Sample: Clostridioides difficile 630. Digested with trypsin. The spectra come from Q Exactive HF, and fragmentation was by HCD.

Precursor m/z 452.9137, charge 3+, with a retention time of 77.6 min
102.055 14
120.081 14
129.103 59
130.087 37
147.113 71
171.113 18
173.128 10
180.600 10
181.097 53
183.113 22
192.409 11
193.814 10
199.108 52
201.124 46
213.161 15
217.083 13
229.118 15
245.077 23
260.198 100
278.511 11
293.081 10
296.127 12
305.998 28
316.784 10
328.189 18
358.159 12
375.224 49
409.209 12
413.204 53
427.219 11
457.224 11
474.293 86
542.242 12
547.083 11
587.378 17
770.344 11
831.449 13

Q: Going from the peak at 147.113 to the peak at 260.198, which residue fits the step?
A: For a gap of 113.085, the match is leucine or isoleucine (L/I), with residue mass 113.084.

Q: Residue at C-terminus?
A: K (lysine).

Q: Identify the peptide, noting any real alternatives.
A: LDPTVDELVDIK (confidence 99%)

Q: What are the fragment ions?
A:
102.055	immonium E
129.103	y(1)-H2O
130.087	y(1)-NH3
147.113	y(1)
171.113	int PT-CO
181.097	int PT-H2O
199.108	int PT
201.124	a(2)
213.161	int LV
217.083	int DE-CO
229.118	b(2)
245.077	int DE
260.198	y(2)
328.189	int LVD
358.159	int DEL
375.224	y(3)
409.209	b(4)-H2O
413.204	int DPTV
427.219	b(4)
474.293	y(4)
587.378	y(5)
831.449	y(7)

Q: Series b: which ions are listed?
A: b2 and b4.